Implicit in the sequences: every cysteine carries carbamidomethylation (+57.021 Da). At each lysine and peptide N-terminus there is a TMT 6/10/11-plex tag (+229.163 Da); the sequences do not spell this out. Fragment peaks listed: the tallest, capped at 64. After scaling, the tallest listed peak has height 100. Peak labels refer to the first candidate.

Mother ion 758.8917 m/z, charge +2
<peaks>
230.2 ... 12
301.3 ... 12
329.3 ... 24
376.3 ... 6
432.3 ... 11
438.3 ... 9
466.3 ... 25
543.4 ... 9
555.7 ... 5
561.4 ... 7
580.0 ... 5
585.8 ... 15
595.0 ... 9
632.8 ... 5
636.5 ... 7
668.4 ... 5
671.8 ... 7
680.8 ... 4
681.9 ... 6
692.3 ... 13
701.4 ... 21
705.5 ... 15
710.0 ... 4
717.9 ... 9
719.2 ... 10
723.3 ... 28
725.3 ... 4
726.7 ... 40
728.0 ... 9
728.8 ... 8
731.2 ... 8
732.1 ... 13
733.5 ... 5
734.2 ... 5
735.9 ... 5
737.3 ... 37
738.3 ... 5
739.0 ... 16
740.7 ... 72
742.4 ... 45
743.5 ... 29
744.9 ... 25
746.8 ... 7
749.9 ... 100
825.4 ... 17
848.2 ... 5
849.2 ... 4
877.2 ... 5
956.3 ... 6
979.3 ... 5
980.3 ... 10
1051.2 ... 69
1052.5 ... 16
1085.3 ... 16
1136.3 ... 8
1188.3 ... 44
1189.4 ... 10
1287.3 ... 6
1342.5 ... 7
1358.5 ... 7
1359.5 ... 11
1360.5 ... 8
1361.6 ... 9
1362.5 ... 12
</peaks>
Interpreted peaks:
432.3  y_3 +WAR
561.4  y_4 +E
825.4  y_6 +TY
1051.2  y_8 +PE
1188.3  y_9 +H
595.0  y_9++
329.3  b_1 +V
466.3  b_2 +H
692.3  b_4 +PE
956.3  b_6 +TY
1085.3  b_7 +E
1342.5  b_9 +WA
671.8  b_9++
585.8  y_9-H2O++
301.3  a_1
438.3  a_2
543.4  b_7++ or y_4-H2O
749.9  parent-H2O++
1189.4  y_9 isotope
Best hit: VHPETYEWAR (near certain)
Modified residues: only the fixed ones | Monoisotopic mass: 1515.7673 Da | Explained intensity: 41% | Backbone bonds with an ion: 6 of 9 | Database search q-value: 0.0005 | Organism: Homo sapiens | Residues the ladder does not order: P3-E4, T5-Y6, W8-A9

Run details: The analysed material came from Homo sapiens. The sample: run type: fraction series; material: hiPSC-derived pancreatic endocrine cells and adult pancreatic islets (mixed in TMT pool); extract: basic pH reversed-phase peptide fraction. Digestion enzyme: trypsin. The instrument was Orbitrap Fusion, and the fragmentation method was CID. Expect fragment mass errors of up to 0.5 m/z.